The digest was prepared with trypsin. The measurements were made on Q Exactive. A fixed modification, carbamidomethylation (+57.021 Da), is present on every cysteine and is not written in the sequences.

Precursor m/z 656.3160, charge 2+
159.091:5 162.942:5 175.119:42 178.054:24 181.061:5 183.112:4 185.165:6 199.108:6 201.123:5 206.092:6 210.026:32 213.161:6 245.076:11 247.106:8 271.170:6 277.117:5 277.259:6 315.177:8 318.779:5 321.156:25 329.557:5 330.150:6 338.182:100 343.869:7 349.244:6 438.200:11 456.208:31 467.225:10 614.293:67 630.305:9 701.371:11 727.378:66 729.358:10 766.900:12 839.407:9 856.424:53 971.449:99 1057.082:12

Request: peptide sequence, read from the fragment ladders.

For precursor m/z 656.3160 and charge 2+: neutral mass 1310.617 Da.

The y-ion series, read from the C-terminus, with a start of 19.018 (water plus a proton):
y1 175.119: +156.101 = R
y2 338.182: +163.063 = Y
y3 467.225: +129.043 = E
y4 614.293: +147.068 = F
y5 727.378: +113.085 = L/I
y6 856.424: +129.046 = E
y7 971.449: +115.025 = D
How far from the last y ion to MH+? 340.18 = a gap, not read here

What the steps support is [340.18 Da]DELFEYR; they leave the rest open. Each L may be isoleucine.

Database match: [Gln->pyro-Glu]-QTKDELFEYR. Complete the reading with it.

340.18: [Gln->pyro-Glu]-QTK, 340.175 by calculation
The peptide's calculated mass is 1310.614 Da.

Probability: 0.99
Explained peaks: 175.12 y1, 245.08 DE internal, 277.12 FE internal, 321.16 y2-NH3, 338.18 y2, 438.20 b4-H2O, 456.21 b4, 467.23 y3, 614.29 y4, 727.38 y5, 856.42 y6, 971.45 y7